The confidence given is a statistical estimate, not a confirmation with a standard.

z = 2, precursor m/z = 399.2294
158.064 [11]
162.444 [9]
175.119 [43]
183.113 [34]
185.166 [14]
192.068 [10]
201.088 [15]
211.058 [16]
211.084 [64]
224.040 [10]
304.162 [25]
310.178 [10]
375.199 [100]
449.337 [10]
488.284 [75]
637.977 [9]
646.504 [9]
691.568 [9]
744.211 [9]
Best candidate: [Gln->pyro-Glu]-QVVLAER, high, 98%
Monoisotopic mass: 796.4443 Da; Error: -0.1 ppm; Intensity explained: 63%; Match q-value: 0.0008; Source protein: Surfactin synthase subunit 2 (srfAB, Q04747); Residues: 77-83; Species: Bacillus subtilis; Neutral mass: 796.444 Da; Order taken from the database: Q1-V3
Annotated peaks:
m/z 175.12: y1
m/z 183.11: a2
m/z 201.09: int AE
m/z 304.16: y2
m/z 310.18: b3
m/z 375.20: y3
m/z 488.28: y4

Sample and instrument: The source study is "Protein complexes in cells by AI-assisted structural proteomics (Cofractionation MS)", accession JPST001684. Species: Bacillus subtilis subsp. subtilis str. 168. Sample details: strain: 168. The digesting enzyme was trypsin. Instrument: Q Exactive.